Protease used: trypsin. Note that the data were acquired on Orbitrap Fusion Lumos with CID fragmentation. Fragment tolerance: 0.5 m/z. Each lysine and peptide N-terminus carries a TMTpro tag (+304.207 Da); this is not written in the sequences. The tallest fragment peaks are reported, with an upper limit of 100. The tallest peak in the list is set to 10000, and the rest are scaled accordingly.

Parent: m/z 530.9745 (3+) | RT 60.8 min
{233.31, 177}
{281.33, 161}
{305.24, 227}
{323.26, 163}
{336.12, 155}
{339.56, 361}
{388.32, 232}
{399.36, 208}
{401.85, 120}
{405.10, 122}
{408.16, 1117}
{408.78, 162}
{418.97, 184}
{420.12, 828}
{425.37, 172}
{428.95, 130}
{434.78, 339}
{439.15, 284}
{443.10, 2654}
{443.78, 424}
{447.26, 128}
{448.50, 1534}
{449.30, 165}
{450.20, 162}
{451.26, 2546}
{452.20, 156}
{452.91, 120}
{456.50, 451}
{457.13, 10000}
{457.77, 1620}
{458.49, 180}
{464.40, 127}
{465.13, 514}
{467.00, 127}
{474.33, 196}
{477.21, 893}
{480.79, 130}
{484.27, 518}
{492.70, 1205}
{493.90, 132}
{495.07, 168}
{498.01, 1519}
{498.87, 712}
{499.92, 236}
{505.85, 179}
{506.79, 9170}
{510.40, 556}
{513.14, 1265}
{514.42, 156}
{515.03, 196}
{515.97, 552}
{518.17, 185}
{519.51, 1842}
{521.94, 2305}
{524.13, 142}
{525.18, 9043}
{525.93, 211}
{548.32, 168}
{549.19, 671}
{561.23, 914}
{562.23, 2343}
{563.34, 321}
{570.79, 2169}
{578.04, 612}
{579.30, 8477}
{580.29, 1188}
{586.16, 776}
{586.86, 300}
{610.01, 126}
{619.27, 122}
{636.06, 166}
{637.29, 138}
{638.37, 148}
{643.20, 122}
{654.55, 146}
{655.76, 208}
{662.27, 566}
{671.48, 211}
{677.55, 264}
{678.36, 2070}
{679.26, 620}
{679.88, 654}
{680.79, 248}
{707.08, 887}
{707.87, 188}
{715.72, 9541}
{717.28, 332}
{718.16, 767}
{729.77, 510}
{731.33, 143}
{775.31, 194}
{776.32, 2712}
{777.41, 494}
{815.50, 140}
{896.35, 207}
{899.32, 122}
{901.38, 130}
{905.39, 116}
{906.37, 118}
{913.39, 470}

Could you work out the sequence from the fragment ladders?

The precursor ion (m/z 530.9745, charge 3+) has a neutral mass of 1589.902 Da.

y ions read from the C-terminal end; the starting point is water plus a proton (19.018):
y1 451.26: +432.24 = K(+304.21)
y2 579.30: +128.04 = Q
y3 678.36: +99.06 = V
Beyond the last y ion, up to the whole peptide (MH+): 912.55 = a stretch that the mass alone does not identify

Here is the b series, read from the N-terminus and starting from a proton (1.007):
b1 420.12: +419.11 = D with the terminal +304.21
b2 549.19: +129.07 = E
b3 662.27: +113.08 = L/I
b4 776.32: +114.05 = N
b5 913.39: +137.07 = H
Final b -> MH+ less water: 659.51 = a stretch that the mass alone does not identify

The peptide matched here is DEINHVQK; its mass is calculated as 1589.902 Da. Note that the steps do not separate L from I.

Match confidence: 99%
Interpreted peaks:
ion	m/z
b5²⁺	457.13
b6²⁺	506.79
parent-H2O³⁺	525.18
y2	579.30
b4	776.32
y1	451.26
y6²⁺	521.94
b7²⁺	570.79
y3	678.36
y2+i	580.29
y4²⁺	408.16
y2-H2O	561.23
b1	420.12
b2	549.19
y3+i	679.26
b3	662.27
y5²⁺	465.13
b4+i	777.41
b5	913.39
b5-NH3	896.35
y1+i	452.20